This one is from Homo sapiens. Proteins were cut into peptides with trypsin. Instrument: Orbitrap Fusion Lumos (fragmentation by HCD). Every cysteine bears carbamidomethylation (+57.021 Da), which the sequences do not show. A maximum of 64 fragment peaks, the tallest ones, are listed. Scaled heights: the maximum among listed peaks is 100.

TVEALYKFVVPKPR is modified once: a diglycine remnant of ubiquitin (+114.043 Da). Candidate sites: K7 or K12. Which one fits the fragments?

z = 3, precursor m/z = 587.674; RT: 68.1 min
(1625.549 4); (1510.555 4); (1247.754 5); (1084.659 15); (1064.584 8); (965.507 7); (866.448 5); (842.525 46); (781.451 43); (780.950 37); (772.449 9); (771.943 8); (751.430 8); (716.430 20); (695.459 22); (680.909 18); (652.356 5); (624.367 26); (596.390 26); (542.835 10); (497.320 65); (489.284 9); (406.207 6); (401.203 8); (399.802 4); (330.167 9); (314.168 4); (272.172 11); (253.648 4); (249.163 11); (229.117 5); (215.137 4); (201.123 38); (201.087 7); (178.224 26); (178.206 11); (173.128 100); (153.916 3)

Compatible with y(4)+ at 497.320, y(5)+ at 596.390 and y(7)+ at 842.525: K7. Not compatible: K12. site: K7 | peptide: TVEALYK(+114.04)FVVPKPR.

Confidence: 0.99
Marked peaks: 173.13 is a(2)+ | 201.09 is internal EA | 201.12 is b(2)+ | 229.12 is internal VE | 249.16 is y(4)++ | 272.17 is y(2)+ | 330.17 is b(3)+ | 401.20 is b(4)+ | 406.21 is internal YK(+114.04) | 489.28 is internal K(+114.04)FV | 497.32 is y(4)+ | 542.84 is y(8)++ | 596.39 is y(5)+ | 624.37 is y(9)++ | 680.91 is y(10)++ | 695.46 is y(6)+ | 716.43 is y(11)++ | 771.94 is y(12)-H2O++ | 772.45 is y(12)-H2O++ isotope | 780.95 is y(12)++ | 781.45 is y(12)++ isotope | 842.53 is y(7)+ | 1084.66 is y(8)+